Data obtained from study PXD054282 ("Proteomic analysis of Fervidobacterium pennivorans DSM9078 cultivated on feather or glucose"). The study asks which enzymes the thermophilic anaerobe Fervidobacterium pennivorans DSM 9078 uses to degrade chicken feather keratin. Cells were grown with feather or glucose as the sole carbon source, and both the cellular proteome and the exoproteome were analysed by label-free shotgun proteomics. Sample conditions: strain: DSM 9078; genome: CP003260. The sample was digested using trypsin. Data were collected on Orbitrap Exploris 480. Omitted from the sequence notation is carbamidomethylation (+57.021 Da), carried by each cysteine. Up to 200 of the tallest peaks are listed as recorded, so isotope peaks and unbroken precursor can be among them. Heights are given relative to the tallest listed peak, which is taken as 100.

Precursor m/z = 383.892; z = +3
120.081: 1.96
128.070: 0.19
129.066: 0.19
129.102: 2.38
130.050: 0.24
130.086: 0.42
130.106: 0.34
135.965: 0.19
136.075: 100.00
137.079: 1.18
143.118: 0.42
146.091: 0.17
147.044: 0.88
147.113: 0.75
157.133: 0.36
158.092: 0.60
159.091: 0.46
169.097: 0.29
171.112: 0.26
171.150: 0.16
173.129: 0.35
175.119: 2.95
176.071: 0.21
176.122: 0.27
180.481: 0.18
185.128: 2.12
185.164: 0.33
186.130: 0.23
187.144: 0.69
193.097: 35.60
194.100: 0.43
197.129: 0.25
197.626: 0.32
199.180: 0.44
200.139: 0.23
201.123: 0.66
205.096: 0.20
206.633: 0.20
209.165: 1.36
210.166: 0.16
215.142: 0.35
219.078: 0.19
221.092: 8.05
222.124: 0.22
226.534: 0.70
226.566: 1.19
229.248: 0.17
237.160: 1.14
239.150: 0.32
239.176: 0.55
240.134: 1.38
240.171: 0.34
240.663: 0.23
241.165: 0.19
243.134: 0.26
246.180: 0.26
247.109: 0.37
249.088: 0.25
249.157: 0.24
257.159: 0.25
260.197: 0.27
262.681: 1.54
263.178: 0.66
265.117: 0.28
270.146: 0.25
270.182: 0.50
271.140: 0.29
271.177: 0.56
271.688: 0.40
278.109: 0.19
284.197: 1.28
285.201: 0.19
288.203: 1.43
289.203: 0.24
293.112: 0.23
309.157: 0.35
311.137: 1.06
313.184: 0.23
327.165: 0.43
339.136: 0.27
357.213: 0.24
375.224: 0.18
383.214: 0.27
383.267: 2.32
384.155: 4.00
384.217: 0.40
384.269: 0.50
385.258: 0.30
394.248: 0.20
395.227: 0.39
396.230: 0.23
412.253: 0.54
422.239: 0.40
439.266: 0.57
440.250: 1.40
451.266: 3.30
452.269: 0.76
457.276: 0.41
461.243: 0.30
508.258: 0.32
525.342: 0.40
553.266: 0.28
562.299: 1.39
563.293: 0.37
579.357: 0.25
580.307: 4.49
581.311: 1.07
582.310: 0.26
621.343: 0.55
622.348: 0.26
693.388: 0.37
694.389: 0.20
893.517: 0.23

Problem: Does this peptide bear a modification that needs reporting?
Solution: Nope.

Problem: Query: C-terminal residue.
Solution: Arginine (R).

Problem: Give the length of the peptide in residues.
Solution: It contains 9 residues.

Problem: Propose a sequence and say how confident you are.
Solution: {"QKSLIEYLR": "very strong"}

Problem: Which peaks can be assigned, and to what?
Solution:
| m/z | ion |
|---|---|
| 120.081 | b2-H2O^2+ |
| 136.075 | imm Y |
| 137.079 | imm Y M+1 |
| 158.092 | y1-NH3 |
| 173.129 | int SL-CO |
| 175.119 | y1 |
| 176.122 | y1 M+1 |
| 201.123 | int SL |
| 239.150 | b2-H2O |
| 240.134 | b2-NH3 |
| 243.134 | int IE |
| 257.159 | b2 |
| 265.117 | int EY-CO |
| 271.177 | y2-NH3 |
| 288.203 | y2 |
| 293.112 | int EY |
| 327.165 | b3-NH3 |
| 395.227 | y6-NH3^2+ |
| 439.266 | b4-H2O |
| 440.250 | b4-NH3 |
| 451.266 | y3 |
| 452.269 | y3 M+1 |
| 457.276 | b4 |
| 562.299 | y4-H2O |
| 563.293 | y4-NH3 |
| 580.307 | y4 |
| 581.311 | y4 M+1 |
| 582.310 | y4 M+2 |
| 693.388 | y5 |
| 694.389 | y5 M+1 |
| 893.517 | y7 |